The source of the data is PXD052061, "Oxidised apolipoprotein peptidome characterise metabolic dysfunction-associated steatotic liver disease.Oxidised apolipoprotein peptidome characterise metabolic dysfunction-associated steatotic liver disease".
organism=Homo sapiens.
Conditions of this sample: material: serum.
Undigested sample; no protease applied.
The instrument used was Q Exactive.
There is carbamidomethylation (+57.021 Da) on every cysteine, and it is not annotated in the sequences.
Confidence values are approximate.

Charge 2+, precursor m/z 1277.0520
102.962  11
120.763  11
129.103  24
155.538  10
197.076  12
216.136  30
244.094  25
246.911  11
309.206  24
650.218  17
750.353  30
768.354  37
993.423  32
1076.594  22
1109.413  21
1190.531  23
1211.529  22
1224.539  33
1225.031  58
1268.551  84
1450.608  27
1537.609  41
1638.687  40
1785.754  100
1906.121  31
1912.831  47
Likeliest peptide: SSSYSKQFTSSTSYNRGDSTFES
Estimated confidence: about even
Precursor neutral mass: 2552.089 Da
Fragment matches: 1785.754 is y16, 1268.551 is precursor-NH3(2+), 1225.031 is y22-NH3(2+), 1638.687 is y15, 768.354 is b7, 1224.539 is b22(2+), 216.136 is int(SK), 1450.608 is y13, 244.094 is b3-H2O, 1190.531 is b11